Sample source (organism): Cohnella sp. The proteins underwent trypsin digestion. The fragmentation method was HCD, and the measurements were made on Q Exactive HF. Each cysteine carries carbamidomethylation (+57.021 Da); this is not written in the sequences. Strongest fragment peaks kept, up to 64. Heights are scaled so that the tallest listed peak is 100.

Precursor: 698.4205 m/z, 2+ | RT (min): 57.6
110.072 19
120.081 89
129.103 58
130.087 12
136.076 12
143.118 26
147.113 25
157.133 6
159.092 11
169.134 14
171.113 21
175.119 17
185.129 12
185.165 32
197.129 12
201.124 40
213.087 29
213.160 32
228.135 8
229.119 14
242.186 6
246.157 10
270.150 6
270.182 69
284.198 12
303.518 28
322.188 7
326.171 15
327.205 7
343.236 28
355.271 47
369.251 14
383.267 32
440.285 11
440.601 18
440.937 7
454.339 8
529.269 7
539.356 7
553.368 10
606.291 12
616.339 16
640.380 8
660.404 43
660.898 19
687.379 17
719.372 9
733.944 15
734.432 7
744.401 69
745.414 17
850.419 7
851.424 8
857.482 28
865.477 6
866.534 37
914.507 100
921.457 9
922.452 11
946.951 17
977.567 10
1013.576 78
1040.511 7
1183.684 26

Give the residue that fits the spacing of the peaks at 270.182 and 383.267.
Observed 113.085, residue mass 113.084, matched to leucine or isoleucine (L/I).

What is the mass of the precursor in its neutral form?
Subtract 1.00728 from the m/z and multiply the result by 2: 1394.826 Da.

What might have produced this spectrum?
VLGIVGLGAGIAEAR - almost certain, 99%

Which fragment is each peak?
{"175.119": "y1", "185.165": "a2", "213.160": "b2", "228.135": "internal-GLG", "242.186": "a3", "246.157": "y2", "270.182": "b3", "284.198": "internal-LGI", "327.205": "internal-GIVG", "355.271": "a4", "383.267": "b4", "539.356": "b6", "616.339": "y6", "687.379": "y7", "744.401": "y8", "857.482": "y9", "914.507": "y10", "1013.576": "y11", "1183.684": "y13"}

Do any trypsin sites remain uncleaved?
The peptide contains none.